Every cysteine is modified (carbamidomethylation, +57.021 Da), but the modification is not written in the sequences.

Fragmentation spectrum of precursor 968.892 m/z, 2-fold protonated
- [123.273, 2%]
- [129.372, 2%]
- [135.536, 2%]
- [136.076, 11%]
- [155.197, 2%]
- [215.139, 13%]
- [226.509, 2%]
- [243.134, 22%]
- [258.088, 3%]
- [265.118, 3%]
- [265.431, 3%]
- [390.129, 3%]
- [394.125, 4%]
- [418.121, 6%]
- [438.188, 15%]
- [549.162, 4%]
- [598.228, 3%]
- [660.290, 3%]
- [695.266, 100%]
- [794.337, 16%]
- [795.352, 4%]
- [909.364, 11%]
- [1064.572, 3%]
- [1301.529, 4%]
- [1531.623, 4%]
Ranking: {"IEYDDGTSFDVPCCMK": "90%"}
Chemical formula: C81H121N19O30S3
Explained intensity: 84%
Bonds covered: 6 of 15
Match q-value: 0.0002
Protein: Protein Abitram (LOC113499520, A0A7E5W579)
Protein's organism: Trichoplusia ni
Annotated peaks: 438.188 -> y(3), 695.266 -> y(5), 794.337 -> y(6), 909.364 -> y(7), 1301.529 -> y(11), 243.134 -> b(2), 215.139 -> a(2), 394.125 -> internal YDD, 418.121 -> internal PCC, 549.162 -> internal PCCM, 136.076 -> Imm-Y

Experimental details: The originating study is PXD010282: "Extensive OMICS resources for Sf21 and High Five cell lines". Species in the dataset: Spodoptera frugiperda and Trichoplusia ni. Recorded for this sample: strain: High Five; material: cells; extract: tryptic peptides, high pH reversed-phase prefractionated; method: MaxQuant Andromeda peak list, HCD FTMS. Protease used: trypsin. The peak lists were processed by MaxQuant, which moves fragments of known charge to their 1+ m/z.